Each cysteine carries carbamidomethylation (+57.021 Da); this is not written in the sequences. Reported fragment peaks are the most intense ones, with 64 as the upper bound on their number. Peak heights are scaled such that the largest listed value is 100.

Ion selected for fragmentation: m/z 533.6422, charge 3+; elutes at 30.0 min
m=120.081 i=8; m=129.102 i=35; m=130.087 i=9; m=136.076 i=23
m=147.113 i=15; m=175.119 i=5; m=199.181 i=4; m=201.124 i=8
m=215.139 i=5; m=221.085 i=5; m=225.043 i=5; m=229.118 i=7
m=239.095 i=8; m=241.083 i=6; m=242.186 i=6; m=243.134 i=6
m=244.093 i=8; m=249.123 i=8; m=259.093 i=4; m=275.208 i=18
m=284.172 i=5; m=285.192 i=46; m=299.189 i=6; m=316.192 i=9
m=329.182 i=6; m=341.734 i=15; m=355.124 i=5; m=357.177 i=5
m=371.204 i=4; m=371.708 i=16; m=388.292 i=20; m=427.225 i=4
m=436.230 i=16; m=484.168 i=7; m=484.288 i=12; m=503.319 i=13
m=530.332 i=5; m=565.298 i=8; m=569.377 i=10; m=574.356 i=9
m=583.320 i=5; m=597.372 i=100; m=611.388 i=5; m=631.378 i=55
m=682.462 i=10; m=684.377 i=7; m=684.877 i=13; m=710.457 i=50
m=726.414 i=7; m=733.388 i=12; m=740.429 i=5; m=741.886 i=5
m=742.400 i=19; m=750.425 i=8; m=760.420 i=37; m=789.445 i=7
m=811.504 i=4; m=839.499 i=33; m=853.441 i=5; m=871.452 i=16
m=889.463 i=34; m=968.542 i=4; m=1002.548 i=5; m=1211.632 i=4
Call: VN(+0.98)RLLIEEGADIKK, 0.99
Modified residues: deamidation on N2; Intensity explained: 71%; Protein: Succinate--CoA ligase [ADP-forming] subunit beta (sucC, Q0KE75); Residues: 93-106; Protein's organism: Cupriavidus necator
Peak identities: 597.372 -> b5 | 631.378 -> y6 | 710.457 -> b6 | 760.420 -> y7 | 129.102 -> y1-18 | 889.463 -> y8 | 839.499 -> b7 | 388.292 -> y3 | 275.208 -> y2 | 436.230 -> y8-18^2 | 371.708 -> y7-18^2 | 871.452 -> y8-18 | 147.113 -> y1 | 503.319 -> y4 | 484.288 -> b4 | 569.377 -> a5 | 682.462 -> a6 | 574.356 -> y5 | 316.192 -> y6^2 | 130.087 -> y1-17 | 750.425 -> y13^2 | 244.093 -> internal GAD | 201.124 -> internal DI-28 | 229.118 -> internal DI | 243.134 -> internal IE | 242.186 -> internal IK | 299.189 -> b5^2 | 241.083 -> internal EE-18 | 1002.548 -> y9 | 357.177 -> internal GADI | 215.139 -> internal IE-28 | 371.204 -> b3 | 259.093 -> internal EE | 811.504 -> a7 | 968.542 -> b8 | 1211.632 -> b11

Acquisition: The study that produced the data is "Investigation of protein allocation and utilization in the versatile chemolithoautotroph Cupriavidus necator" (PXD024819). The sample was sourced from Cupriavidus necator H16. Recorded for this sample: strain: H16 (DSM 428); genome: GCA_000009285.2; material: whole cells; setting: chemostat steady state; medium: minimal medium, ammonium limitation (fructose carbon source); dilution rate: 0.20 per hour. Digestion protease: trypsin. Fragmentation by HCD; spectra measured on Q Exactive HF.